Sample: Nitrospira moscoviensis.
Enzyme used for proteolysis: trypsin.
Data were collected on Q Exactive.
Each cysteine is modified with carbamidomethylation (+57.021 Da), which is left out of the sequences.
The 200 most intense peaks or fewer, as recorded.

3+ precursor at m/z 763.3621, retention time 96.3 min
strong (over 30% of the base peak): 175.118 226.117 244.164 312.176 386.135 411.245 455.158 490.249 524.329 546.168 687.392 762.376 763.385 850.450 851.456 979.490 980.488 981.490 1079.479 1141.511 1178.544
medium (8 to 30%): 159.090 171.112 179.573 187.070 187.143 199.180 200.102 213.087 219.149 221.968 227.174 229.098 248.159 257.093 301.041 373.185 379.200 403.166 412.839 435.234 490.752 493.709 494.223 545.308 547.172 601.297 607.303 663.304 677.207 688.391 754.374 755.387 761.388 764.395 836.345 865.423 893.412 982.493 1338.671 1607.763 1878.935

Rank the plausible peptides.
DAPEHLVMGEVMPQFLDTMK, probability 99%

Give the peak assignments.
y3 379.200
y4 494.223
y5 607.303
y6 754.374
y8 979.490
y8^2 490.249
b2 187.070
b6 663.304
b8 893.412
b10 1079.479
b11 1178.544
y7-17 865.423
y14-18 1607.763
int. PQF 373.185
int. PQFLD 601.297
y8^2 isotope 490.752
y8 isotope 980.488

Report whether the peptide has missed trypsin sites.
It has none.

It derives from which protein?
Sulfopyruvate decarboxylase, alpha subunit (comD, A0A0K2G8W0), residues 103 to 122.

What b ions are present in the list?
b2, b6, b8, b10 and b11.

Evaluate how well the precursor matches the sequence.
Computed m/z 763.3635, giving -1.8 ppm error.